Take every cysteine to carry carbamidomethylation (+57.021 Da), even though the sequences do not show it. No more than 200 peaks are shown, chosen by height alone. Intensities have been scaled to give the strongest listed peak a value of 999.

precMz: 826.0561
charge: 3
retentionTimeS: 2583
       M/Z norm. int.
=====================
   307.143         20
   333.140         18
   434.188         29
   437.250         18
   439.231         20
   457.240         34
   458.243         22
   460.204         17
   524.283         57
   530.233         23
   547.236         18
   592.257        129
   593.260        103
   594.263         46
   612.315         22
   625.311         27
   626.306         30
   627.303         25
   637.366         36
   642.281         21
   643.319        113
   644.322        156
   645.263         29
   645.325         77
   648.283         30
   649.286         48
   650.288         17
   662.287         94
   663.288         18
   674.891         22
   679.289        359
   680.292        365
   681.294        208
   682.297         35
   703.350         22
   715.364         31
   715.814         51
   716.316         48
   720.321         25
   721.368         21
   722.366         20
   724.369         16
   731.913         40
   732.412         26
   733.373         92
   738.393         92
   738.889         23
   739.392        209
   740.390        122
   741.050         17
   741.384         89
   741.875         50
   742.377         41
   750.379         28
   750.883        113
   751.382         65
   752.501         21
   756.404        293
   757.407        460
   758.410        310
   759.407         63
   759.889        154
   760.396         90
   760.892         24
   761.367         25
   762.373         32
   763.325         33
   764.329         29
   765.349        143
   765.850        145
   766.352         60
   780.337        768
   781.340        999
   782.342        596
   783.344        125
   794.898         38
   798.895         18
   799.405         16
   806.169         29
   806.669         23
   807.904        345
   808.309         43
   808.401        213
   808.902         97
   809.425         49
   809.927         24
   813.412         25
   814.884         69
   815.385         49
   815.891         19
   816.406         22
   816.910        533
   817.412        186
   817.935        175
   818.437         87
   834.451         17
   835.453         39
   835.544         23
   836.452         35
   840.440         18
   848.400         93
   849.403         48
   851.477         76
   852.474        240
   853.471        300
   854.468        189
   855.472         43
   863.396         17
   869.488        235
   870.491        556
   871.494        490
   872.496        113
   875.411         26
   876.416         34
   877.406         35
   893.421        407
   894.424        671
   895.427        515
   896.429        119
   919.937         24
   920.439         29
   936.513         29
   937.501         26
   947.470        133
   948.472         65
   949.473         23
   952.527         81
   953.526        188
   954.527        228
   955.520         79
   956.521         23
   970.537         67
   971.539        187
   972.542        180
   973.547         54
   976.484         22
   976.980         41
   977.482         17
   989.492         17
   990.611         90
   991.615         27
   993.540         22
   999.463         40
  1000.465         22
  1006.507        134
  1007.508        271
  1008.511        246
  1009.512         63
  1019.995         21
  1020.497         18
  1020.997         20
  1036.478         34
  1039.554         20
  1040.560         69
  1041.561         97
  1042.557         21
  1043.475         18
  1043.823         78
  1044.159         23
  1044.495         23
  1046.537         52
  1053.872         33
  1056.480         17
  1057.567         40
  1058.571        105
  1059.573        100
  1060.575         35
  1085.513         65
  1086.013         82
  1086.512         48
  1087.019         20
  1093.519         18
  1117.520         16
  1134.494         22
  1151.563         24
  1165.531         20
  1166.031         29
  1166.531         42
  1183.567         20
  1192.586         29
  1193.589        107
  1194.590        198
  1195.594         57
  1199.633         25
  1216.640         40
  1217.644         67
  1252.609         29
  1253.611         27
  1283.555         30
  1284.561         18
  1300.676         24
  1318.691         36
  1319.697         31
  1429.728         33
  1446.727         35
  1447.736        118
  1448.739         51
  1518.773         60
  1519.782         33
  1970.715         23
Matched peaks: 307.143 is y2 +CK; 733.373 is y6; 848.400 is y7 +D; 947.470 is y8 +V; 1046.537 is y9 +V; 649.286 is b6; 720.321 is b7 +A; 1283.555 is b12; 650.288 is b6 isotope; 849.403 is y7 isotope; 948.472 is y8 isotope; 949.473 is y8 2nd isotope; 1284.561 is b12 isotope
Shortlist:
* AGEVYEASNAQYFVVDPVMVCK, probability 90%
Modifications: only the fixed ones; Calculated monoisotopic mass: 2475.1450 Da; Share of listed intensity explained: 3%; Bonds covered: 8 of 21; Neutral mass: 2475.146 Da; Order not shown by the fragments: A1-E6, S8-Y12, P17-V20, C21-K22

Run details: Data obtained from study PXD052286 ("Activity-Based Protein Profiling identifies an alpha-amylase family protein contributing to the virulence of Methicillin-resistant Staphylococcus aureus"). The sample was taken from Staphylococcus aureus. Peptides were produced with trypsin as the protease. Tandem mass spectra were obtained on LTQ Orbitrap by means of CID fragmentation.